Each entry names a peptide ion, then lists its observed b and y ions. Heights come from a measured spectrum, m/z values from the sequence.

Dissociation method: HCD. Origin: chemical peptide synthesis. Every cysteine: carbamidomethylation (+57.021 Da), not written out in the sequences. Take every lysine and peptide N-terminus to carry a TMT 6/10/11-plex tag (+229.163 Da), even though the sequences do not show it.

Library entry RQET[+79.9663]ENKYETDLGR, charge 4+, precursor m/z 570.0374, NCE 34
175.1190 23 y1
193.6393 5 b1^2
232.1404 4 y2
257.6686 7 b2^2
322.1899 34 b3^2
345.2245 100 y3
386.2713 5 b1
412.6969 2 b4^2
460.2514 7 y4
475.5815 4 b7^3
485.2543 8 y10^3
529.9359 5 b8^3
534.2396 3 b6^2
561.2991 29 y5
572.9501 6 b9^3
605.8351 16 y8^2
606.6327 14 b10^3
644.9750 28 b11^3
662.8566 24 y9^2
690.3417 13 y6
701.6768 3 b13^3
727.3779 34 y10^2
853.4050 9 y7

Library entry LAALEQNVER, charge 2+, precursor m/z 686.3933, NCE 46
175.1190 86 y1
304.1616 9 y2
323.1694 1 y5^2
343.2543 52 b1
403.2299 8 y3
414.2914 64 b2
485.3285 100 b3
517.2729 8 y4
598.4125 57 b4
645.3315 15 y5
727.4551 38 b5
774.3741 4 y6
855.5137 10 b6
887.4581 4 y7
958.4952 5 y8
969.5566 5 b7
1029.5323 10 y9

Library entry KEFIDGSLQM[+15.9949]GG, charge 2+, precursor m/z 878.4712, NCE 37
133.0608 6 y2
280.0962 23 y3
408.1548 4 y4
574.8394 44 b6^2
587.4281 24 b1
618.3555 100 b7^2
674.8975 35 b8^2
716.4707 28 b2
738.9268 35 b9^2
863.5391 18 b3
976.6232 9 b4
1091.6501 33 b5
1148.6716 10 b6
1235.7036 19 b7
1348.7877 6 b8
1476.8462 1 b9